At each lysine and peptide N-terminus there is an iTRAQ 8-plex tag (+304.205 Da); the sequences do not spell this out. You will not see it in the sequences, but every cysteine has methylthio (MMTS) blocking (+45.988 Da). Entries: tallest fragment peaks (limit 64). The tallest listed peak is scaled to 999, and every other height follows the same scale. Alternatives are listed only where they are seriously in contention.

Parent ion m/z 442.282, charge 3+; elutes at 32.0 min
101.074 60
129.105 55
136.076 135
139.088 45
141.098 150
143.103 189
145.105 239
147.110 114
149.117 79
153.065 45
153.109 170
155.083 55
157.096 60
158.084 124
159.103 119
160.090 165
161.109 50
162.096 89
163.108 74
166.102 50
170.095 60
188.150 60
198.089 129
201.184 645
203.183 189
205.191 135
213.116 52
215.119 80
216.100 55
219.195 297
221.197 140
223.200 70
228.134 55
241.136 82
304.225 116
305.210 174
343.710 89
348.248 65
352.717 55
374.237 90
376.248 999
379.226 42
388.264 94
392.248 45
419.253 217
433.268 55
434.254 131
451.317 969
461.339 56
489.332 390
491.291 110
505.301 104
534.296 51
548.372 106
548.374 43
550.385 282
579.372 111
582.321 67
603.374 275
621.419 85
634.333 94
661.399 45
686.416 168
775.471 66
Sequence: AINTAVK
Confidence in the match: very likely
Close rivals: none close
Monoisotopic mass: 1323.8336 Da
Share of listed intensity explained: 37%
Bond coverage: 6 of 6
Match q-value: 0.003
Protein match: Cytoplasmic dynein 1 heavy chain 1 (DYNC1H1, Q14204)
Order not shown by the fragments: none
Peak identities: 376.248 (b1) | 451.317 (y1) | 489.332 (b2) | 550.385 (y2) | 603.374 (b3) | 305.210 (whole tag) | 686.416 (b4-H2O) | 621.419 (y3) | 461.339 (a2)

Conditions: organism=Homo sapiens. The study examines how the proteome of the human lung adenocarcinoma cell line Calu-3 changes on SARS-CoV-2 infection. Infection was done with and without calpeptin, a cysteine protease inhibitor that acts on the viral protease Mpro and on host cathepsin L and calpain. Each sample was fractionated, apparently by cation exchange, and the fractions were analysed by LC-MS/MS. Experimental condition: strain: Calu-3; material: cells. Proteins were cut into peptides with trypsin. Mass spectrometer: TripleTOF 5600.